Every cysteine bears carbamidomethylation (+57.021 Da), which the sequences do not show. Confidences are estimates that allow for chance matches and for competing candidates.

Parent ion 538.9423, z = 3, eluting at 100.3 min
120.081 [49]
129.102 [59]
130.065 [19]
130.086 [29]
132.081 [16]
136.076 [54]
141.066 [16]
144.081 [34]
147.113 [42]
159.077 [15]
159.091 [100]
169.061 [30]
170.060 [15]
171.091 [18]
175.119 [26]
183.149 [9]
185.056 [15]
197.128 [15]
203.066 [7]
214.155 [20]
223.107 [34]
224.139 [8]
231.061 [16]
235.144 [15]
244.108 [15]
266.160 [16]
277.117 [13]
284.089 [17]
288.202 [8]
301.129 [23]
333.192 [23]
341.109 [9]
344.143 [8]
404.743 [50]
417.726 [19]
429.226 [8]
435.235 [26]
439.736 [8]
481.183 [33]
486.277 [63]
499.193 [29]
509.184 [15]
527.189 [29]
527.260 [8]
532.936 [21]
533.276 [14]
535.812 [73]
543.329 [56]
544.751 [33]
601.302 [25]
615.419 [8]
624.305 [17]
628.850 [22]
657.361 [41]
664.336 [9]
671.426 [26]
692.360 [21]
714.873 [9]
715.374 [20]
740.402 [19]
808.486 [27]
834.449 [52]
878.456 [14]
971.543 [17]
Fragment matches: 147.113 y1+ +K, 333.192 y2+ +W, 543.329 y4+ +PL, 671.426 y5+ +K, 808.486 y6+ +H, 404.743 y6++, 971.543 y7+ +Y, 486.277 y7++, 535.812 y8++ +V, 628.850 y9++ +W, 657.361 y10++ +G, 714.873 y11++ +D, 129.102 y1-H2O+, 130.086 y1-NH3+, 169.061 b2-H2O+, 284.089 b3-H2O+, 341.109 b4-H2O+, 527.189 b5-H2O+, 159.077 a2+, 532.936 precursor-H2O+++, 244.108 int(GW), 266.160 int(HK), 301.129 int(YH), 429.226 int(YHK), 136.076 immonium Y, 159.091 immonium W
Peptide: EGDGWVYHKPLWK (confidence 99%)
PTMs: none | Elemental formula: C78H107N19O19 | Theoretical neutral mass: 1613.7991 Da | Error: +3.7 ppm | Matched intensity: 54% | Protein: Oxysterol-binding protein-related protein 11 (OSBPL11, Q9BXB4) | Location: 726-738 | Observed mass: 1613.805 Da | Order not shown by the fragments: E1-G2, P10-L11

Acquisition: Organism: Homo sapiens. Conditions of this sample: material: peripheral blood mononuclear cell nuclear extract; treatment: none (nuclear proteome); extract: nuclear extract, FASP digest; method: label-free, SAX fractionation; fraction: SAX pH 6. For digestion, trypsin was used. The technique used to fragment the peptides was HCD.